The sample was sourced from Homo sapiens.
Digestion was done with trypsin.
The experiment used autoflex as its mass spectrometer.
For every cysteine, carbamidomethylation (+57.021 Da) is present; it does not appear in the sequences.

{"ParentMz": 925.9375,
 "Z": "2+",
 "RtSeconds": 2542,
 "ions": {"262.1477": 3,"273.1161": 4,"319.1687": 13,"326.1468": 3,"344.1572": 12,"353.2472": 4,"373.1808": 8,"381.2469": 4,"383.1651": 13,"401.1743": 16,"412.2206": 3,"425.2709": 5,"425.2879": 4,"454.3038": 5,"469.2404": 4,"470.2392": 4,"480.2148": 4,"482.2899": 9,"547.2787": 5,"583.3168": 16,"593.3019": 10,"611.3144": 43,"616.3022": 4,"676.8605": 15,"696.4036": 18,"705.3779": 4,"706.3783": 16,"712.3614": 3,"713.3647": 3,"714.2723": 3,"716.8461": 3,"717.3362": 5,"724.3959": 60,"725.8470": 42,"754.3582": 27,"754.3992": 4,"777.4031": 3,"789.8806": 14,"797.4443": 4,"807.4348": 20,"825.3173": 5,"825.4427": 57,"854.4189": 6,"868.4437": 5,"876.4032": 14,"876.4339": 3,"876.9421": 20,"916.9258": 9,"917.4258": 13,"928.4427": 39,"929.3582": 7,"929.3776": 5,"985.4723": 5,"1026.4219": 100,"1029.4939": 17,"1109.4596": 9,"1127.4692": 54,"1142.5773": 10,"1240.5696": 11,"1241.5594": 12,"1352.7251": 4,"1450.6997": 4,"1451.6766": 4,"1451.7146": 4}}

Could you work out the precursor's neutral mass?
Using (m/z − 1.00728) × 2, the mass is 1849.860 Da.

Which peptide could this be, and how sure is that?
SGGAAGPLLTPSQS(ph)LDGSR
Match confidence: 98%

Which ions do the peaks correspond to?
262.1477 = y2; 273.1161 = b4; 319.1687 = y3; 326.1468 = b5-H2O; 344.1572 = b5; 373.1808 = a6; 381.2469 = GPLL internal; 383.1651 = b6-H2O; 401.1743 = b6; 425.2709 = PLLT internal; 480.2148 = b7-H2O; 547.2787 = y5; 583.3168 = a8; 593.3019 = b8-H2O; 611.3144 = b8; 616.3022 = y6-H3PO4; 676.8605 = y13-H3PO4^2; 696.4036 = a9; 705.3779 = y14-H3PO4^2; 706.3783 = b9-H2O; 714.2723 = y6; 716.8461 = y13-H2O^2; 717.3362 = y13-NH3^2; 724.3959 = b9; 725.8470 = y13^2; 754.3582 = y14^2; 789.8806 = y15^2; 797.4443 = a10; 807.4348 = b10-H2O; 825.3173 = y7-NH3; 825.4427 = b10; 876.9421 = precursor-H3PO4^2; 916.9258 = precursor-H2O^2; 917.4258 = precursor-NH3^2; 928.4427 = y9-H3PO4; 929.3776 = y8; 1026.4219 = y9; 1029.4939 = y10-H3PO4; 1109.4596 = y10-H2O; 1127.4692 = y10; 1142.5773 = y11-H3PO4; 1240.5696 = y11; 1352.7251 = y13-H3PO4; 1450.6997 = y13; 1451.7146 = y13+i

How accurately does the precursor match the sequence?
A theoretical m/z of 925.9358 puts the error at +1.8 ppm.

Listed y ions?
y2, y3, y5, y6, y8, y9, y10, y11, y13, y14 and y15.

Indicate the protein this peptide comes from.
BTB/POZ domain-containing protein KCTD12 (KCTD12, Q96CX2), residues 187 to 205.

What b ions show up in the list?
b4, b5, b6, b8, b9 and b10.